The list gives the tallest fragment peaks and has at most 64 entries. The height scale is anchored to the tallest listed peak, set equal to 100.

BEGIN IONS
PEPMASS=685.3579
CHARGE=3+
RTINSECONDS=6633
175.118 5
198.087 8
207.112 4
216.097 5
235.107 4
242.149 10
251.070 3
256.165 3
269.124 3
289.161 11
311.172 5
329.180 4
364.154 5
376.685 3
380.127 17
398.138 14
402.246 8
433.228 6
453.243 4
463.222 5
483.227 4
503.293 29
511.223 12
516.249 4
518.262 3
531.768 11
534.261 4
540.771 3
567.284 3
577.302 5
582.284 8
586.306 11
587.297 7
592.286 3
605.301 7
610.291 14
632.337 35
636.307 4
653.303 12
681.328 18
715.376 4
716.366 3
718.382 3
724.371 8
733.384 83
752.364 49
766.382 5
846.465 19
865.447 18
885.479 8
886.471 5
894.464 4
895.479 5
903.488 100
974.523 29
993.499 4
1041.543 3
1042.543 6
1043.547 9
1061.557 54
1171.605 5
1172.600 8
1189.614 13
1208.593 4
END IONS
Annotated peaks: y1 = 175.118 | y2 = 289.161 | y3 = 402.246 | y4 = 503.293 | y5 = 632.337 | y6 = 733.384 | y7 = 846.465 | y8 = 903.488 | y9 = 974.523 | y10 = 1061.557 | y11 = 1189.614 | b2 = 235.107 | b3 = 398.138 | b4 = 511.223 | b5 = 610.291 | b6 = 681.328 | b7 = 752.364 | b8 = 865.447 | b9 = 993.499 | b12 = 1208.593 | y6-H2O = 715.376 | y8-H2O = 885.479 | y10-H2O = 1043.547 | y11-H2O = 1171.605 | y11-NH3 = 1172.600 | y11-H2O++ = 586.306 | b3-H2O = 380.127 | b5-H2O = 592.286 | a2 = 207.112 | a4 = 483.227 | a7 = 724.371 | int QS-H2O = 198.087 | int QS = 216.097 | int IQ = 242.149 | int SM(+31.99) = 251.070 | int AAI = 256.165 | int IQS-H2O = 311.172 | int IQS = 329.180 | int SM(+31.99)L = 364.154 | int SM(+31.99)LV = 463.222
Candidate sequences:
1) FSM(+31.99)LVAAIQSAGLTETLNR: 0.90
Mods: dioxidation on M3
Formula: C88H148N24O30S
Share of listed intensity explained: 84%
Bond coverage: 17 of 18
Observed mass: 2053.052 Da
Order taken from the database: F1-S2

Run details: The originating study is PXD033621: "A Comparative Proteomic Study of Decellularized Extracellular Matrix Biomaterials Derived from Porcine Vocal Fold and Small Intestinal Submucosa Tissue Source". Organism(s): Sus scrofa. Experimental condition: material: small intestinal submucosa; treatment: decellularized (commercial). The proteins had been digested by trypsin. The spectra were recorded on Orbitrap Fusion.